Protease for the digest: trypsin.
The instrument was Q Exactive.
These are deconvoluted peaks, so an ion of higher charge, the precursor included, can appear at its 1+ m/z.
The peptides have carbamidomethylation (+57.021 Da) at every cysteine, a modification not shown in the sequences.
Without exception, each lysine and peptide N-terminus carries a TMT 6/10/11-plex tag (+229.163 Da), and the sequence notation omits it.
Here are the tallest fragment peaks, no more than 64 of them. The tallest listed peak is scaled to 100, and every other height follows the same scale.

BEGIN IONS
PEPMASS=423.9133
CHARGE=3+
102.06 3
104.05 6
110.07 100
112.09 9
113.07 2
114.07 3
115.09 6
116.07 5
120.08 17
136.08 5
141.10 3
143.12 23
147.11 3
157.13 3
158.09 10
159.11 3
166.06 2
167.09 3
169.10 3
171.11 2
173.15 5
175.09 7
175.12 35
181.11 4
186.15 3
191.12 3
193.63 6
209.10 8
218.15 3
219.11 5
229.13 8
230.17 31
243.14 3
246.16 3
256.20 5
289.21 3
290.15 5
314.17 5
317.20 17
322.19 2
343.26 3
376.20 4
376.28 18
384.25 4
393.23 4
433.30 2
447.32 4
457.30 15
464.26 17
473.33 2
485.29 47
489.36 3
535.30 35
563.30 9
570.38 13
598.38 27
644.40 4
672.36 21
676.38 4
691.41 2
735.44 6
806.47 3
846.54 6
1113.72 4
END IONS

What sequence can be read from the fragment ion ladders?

At charge 3+, a precursor m/z of 423.9133 gives a neutral mass of 1268.718 Da.

y series, read from the C-terminus, beginning at water plus a proton (19.018):
y1 175.12: +156.10 = R
y2 246.16: +71.04 = A
y3 393.23: +147.07 = F
y4 464.26: +71.03 = A
y5 535.30: +71.04 = A
y6 672.36: +137.06 = H
Mass difference, last y ion to MH+: 597.37 = unidentified residues

Here is the b series, read from the N-terminus and starting from a proton (1.007):
b1 317.20: +316.19 = S with the terminal +229.16
b3 485.29: +168.09 = perhaps A + P (order unknown)
b4 598.38: +113.09 = L/I
b5 735.44: +137.06 = H
b6 806.47: +71.03 = A

That gives S[gap 168.09]LHAAFAR; these steps do not settle the rest. Read L as L or I.

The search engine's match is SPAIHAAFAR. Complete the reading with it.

168.09 Da is PA, whose residues add up to 168.090.
Peptide mass: 1268.719 Da (calculated).

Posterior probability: 0.99
Peak assignments: 110.07 = imm(H), 112.09 = imm(R-NH3), 120.08 = imm(F), 141.10 = internal PA-CO, 158.09 = y1-NH3, 169.10 = internal PA, 175.12 = y1, 181.11 = internal HA-CO, 191.12 = internal AF-CO, 209.10 = internal HA, 219.11 = internal AF, 229.13 = y2-NH3, 230.17 = tag ion, 246.16 = y2, 289.21 = a1, 290.15 = internal AAF, 317.20 = b1, 322.19 = internal AIH, 376.20 = y3-NH3, 393.23 = y3, 457.30 = a3, 464.26 = y4, 485.29 = b3, 535.30 = y5, 570.38 = a4, 598.38 = b4, 672.36 = y6, 735.44 = b5, 806.47 = b6